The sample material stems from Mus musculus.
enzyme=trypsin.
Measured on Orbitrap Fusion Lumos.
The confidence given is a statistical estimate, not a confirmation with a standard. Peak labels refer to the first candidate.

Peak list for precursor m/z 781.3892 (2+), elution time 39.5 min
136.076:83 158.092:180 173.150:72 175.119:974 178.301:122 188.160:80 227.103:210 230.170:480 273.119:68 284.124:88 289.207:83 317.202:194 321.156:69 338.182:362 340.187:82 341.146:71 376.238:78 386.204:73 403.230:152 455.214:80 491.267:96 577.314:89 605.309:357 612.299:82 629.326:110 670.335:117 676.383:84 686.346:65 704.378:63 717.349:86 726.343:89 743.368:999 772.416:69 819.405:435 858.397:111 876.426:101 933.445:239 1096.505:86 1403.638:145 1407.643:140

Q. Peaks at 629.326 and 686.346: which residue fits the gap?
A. The residue matching the gap of 57.020 is glycine (G), residue mass 57.021.

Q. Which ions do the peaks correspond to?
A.
y_1: 175.119
y_3: 403.230
y_5: 629.326
y_6: 686.346
y_7: 743.368
y_8: 858.397
b_1: 317.202
b_3: 491.267
b_4: 605.309
b_5: 704.378
b_6: 819.405
b_7: 876.426
b_8: 933.445
y_1-NH3: 158.092
y_2-NH3: 273.119
y_3-NH3: 386.204
y_5-NH3: 612.299
y_7-NH3: 726.343
a_1: 289.207
a_2: 376.238
a_4: 577.314
a_5: 676.383
PE internal: 227.103
GPE internal: 284.124
PEL internal: 340.187
GGPE internal: 341.146
PELD internal: 455.214
whole tag: 230.170

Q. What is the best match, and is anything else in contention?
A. {"(tmt)-SSSNVN(deam)GGPELDR": "99%"}

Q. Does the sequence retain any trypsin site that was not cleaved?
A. There are none.

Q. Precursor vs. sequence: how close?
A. The m/z should be 781.3864 in theory, so the error is +3.6 ppm.